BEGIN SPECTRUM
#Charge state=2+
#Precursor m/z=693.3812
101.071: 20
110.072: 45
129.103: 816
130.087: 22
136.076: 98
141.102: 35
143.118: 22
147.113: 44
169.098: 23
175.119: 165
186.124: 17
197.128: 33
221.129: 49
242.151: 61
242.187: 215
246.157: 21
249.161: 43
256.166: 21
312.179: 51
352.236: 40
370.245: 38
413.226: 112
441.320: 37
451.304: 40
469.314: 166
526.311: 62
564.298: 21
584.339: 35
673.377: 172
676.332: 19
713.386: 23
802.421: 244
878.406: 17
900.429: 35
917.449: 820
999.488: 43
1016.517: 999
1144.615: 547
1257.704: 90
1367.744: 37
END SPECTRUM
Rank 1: GALKVDEFITHR
Confidence: 0.99
Elemental formula: C62H100N18O18 | Calculated monoisotopic mass: 1384.7463 Da | Cleavages seen: 10 of 11 | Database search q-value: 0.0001 | Protein: S-(hydroxymethyl)glutathione dehydrogenase (BJF96_g2652, A0A2J8FS23) | Taxon: Verticillium dahliae | Observed mass: 1384.748 Da
Fragment assignments:
a2: 101.07
H immonium: 110.07
y1: 175.12
b3: 242.15
int LK: 242.19
y2: 312.18
b4-H2O: 352.24
b4: 370.25
y3: 413.23
a5: 441.32
b5-H2O: 451.30
b5: 469.31
y4: 526.31
y9-NH3^2: 564.30
b6: 584.34
y5: 673.38
b7: 713.39
y6: 802.42
y7-NH3: 900.43
y7: 917.45
y8-NH3: 999.49
y8: 1016.52
y9: 1144.62
y10: 1257.70

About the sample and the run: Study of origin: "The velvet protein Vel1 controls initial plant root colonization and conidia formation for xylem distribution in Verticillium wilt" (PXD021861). Sample origin: Verticillium dahliae JR2. Experimental condition: strain: JR2; material: mycelium; medium: potato dextrose medium; time: 72 h growth; extract: GFP-Trap affinity pull-down. Enzymatic digestion was performed using trypsin. Instrument = Q Exactive HF. Multiply charged fragments may be listed at their singly charged m/z, since the data were charge-deconvoluted.